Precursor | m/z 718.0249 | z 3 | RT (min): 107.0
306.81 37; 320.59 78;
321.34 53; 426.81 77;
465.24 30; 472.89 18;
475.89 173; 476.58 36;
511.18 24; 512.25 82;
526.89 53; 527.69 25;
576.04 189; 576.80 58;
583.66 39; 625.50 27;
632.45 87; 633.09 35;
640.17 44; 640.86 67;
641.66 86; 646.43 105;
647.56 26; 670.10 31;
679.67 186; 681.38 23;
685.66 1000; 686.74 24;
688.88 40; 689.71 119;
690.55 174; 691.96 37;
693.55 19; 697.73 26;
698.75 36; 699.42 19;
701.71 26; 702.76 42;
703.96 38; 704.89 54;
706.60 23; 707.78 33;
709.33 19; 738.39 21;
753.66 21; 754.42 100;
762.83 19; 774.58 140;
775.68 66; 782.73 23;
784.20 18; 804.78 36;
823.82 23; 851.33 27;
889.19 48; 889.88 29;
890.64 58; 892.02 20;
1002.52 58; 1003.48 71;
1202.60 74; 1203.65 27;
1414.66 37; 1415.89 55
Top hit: (tmt)-RGS(ph)QPDAELDGAGTSLLR [confident, 99%]
Modifications: a TMT 6/10/11-plex tag on the N-terminus and phosphorylation on S3; Matched intensity: 60%; Backbone bonds with an ion: 6 of 17; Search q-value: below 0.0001; Protein: Proline-rich transmembrane protein 3 (Prrt3, Q6PE13); Position in protein: 843-860; Stretches of unproven order: R1-Q4, P5-D6, A7-E8, G11-A12, G13-R18
Assignments: 646.43 [y_6], 774.58 [y_8], 1002.52 [y_10], 1202.60 [y_12], 1414.66 [y_14], 707.78 [y_14²⁺], 738.39 [b_4], 475.89 [b_6²⁺], 576.04 [b_8²⁺], 632.45 [b_9²⁺], 689.71 [b_10²⁺], 512.25 [b_3-H3PO4], 320.59 [b_4-H3PO4²⁺], 426.81 [b_6-H3PO4²⁺], 1003.48 [b_7-H2O], 526.89 [b_8-H3PO4²⁺], 640.86 [b_10-H3PO4²⁺], 704.89 [b_12-H3PO4²⁺], 685.66 [parent-H3PO4³⁺], 647.56 [y_6 M+1], 775.68 [y_8 M+1], 1203.65 [y_12 M+1]

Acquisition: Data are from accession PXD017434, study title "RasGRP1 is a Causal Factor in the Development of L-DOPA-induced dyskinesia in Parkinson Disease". Origin (species): Mus musculus. Striatum lysed in RIPA, acetone precipitated, reduced/alkylated, trypsin digested, TMT labelled and pooled; phosphopeptides enriched with Fe-NTA; nanoLC on PepMap C18 (240 min gradient), Orbitrap Fusion SPS-MS3. The sample: material: striatum; treatment: L-DOPA; extract: phosphopeptide enrichment (Fe-NTA). Proteolysis: trypsin. The measurements used Orbitrap Fusion as the mass spectrometer and CID for fragmentation. Expect fragment mass errors of up to 0.5 m/z.